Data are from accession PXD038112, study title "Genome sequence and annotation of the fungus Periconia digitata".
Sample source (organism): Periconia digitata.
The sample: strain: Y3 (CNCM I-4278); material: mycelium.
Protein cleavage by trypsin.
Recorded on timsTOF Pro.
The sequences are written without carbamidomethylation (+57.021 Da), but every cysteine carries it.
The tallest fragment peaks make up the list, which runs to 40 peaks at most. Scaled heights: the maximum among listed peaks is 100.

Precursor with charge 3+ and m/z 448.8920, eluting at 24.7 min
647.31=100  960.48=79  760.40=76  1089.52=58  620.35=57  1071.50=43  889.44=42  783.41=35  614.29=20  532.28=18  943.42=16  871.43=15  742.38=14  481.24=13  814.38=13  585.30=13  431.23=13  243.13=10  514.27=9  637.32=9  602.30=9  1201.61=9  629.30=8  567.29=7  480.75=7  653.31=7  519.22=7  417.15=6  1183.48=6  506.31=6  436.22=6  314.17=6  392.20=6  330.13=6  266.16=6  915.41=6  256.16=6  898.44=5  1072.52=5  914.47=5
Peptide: AALEAELDTFHK
Est. probability: 99%
Modifications: none
Calculated monoisotopic mass: 1343.6721 Da
Matched intensity: 64%
Precursor neutral mass: 1343.654 Da
Residues the ladder does not order: A2-L3, T9-K12
Annotation: y4 = 532.28 | y5 = 647.31 | y6 = 760.40 | y7 = 889.44 | y8 = 960.48 | y8++ = 480.75 | y9 = 1089.52 | y11++ = 637.32 | b3 = 256.16 | y2-H2O = 266.16 | y4-H2O = 514.27 | y5-H2O = 629.30 | y6-H2O = 742.38 | y7-H2O = 871.43 | y7-H2O++ = 436.22 | y9-H2O = 1071.50 | int(EAE) = 330.13